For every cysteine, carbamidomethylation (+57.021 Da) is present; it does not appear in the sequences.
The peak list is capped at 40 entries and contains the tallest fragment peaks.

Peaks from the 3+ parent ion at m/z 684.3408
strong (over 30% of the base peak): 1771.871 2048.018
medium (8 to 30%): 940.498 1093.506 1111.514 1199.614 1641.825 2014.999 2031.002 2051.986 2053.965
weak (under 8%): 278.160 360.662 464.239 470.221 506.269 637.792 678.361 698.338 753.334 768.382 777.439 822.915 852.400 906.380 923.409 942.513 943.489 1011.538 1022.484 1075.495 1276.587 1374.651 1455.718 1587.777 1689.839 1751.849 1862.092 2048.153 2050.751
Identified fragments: y4 at 464.24 | y5 +K[hydroxyisobutyryl] at 678.36 | y6 +V at 777.44 | y7 +Y at 940.50 | y8 +A at 1011.54 | y8(2+) at 506.27 | y10 +ST at 1199.61 | b6 at 753.33 | b7 +V at 852.40 | b8(2+) +S at 470.22 | b10 +TA at 1111.51 | b11(2+) +Y at 637.79 | b13 +VK[hydroxyisobutyryl] at 1587.78 | b9-H2O at 1022.48 | b10-H2O at 1093.51
Hits:
1. SWHDVQVSTAYVK[hydroxyisobutyryl]TSEK (prob. 90%)
Mods: hydroxyisobutyrylation on K13; Formula: C91H139N23O31; Species: Mus musculus; Observed mass: 2050.001 Da; Residues whose order the peaks leave open: S1-Q6, T14-K17

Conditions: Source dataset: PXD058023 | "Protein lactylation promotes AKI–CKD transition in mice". The sample under study is from Mus musculus. The sample: material: kidney. The digestion used trypsin. Recorded on timsTOF Pro. Processing: isotope clusters collapsed and converted to charge 1; other peaks left as measured.